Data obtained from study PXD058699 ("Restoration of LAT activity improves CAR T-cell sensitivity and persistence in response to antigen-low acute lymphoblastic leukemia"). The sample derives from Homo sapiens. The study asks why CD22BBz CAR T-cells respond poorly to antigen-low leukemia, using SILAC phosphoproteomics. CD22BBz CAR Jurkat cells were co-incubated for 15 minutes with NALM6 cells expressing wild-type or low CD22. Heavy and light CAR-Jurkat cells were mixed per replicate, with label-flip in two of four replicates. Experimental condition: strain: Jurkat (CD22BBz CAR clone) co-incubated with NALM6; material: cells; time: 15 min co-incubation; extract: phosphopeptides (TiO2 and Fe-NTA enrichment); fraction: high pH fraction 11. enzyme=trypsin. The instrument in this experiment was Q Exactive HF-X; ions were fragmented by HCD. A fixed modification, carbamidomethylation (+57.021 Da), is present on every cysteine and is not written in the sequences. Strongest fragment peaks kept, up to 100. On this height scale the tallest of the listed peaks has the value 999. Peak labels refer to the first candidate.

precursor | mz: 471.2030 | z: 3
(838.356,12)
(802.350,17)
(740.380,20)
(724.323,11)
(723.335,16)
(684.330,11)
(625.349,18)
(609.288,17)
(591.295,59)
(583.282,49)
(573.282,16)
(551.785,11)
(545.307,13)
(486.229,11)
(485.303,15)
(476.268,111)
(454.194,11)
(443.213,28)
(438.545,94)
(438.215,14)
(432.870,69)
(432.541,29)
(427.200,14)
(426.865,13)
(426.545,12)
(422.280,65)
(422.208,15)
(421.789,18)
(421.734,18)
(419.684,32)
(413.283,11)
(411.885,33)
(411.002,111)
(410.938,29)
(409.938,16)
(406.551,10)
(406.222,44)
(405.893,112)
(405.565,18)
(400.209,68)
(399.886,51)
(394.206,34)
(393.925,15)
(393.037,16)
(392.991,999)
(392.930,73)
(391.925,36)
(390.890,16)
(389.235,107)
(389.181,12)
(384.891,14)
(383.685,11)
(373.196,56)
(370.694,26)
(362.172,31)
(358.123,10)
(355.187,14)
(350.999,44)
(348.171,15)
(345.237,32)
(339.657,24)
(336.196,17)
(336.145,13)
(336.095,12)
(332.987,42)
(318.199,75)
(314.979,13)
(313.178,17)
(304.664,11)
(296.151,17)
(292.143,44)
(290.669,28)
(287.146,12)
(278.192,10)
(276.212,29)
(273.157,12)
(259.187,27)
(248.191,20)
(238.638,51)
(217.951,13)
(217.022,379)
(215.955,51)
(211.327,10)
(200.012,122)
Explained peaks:
y(2) +HR[+6.0201]: 318.20
y(3) +A: 389.24
y(4) +S: 476.27
y(4)++: 238.64
y(5) +D: 591.30
y(5)++: 296.15
b(2) +LR[+6.0201]: 276.21
b(3) +S[+79.9663]: 443.21
y(5)-H2O: 573.28
y(5)-H2O++: 287.15
b(2)-NH3: 259.19
b(3)-H3PO4: 345.24
b(5)-H3PO4: 609.29
b(6)-H3PO4: 723.34
b(6)-H3PO4++: 362.17
b(7)-H3PO4: 838.36
b(7)-H3PO4++: 419.68
p-H3PO4+++: 438.55
Interpretation: LR[+6.0201]S[+79.9663]PS[+79.9663]NDSAHR[+6.0201], 99%
Chemical formula: C37[13C]12H84N20O24P2
Calculated mass: 1410.5845 Da
Mass error: +1.9 ppm
Intensity explained: 19%
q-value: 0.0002
Species: Homo sapiens
Residues whose order the peaks leave open: L1-R2, P4-N6, H10-R11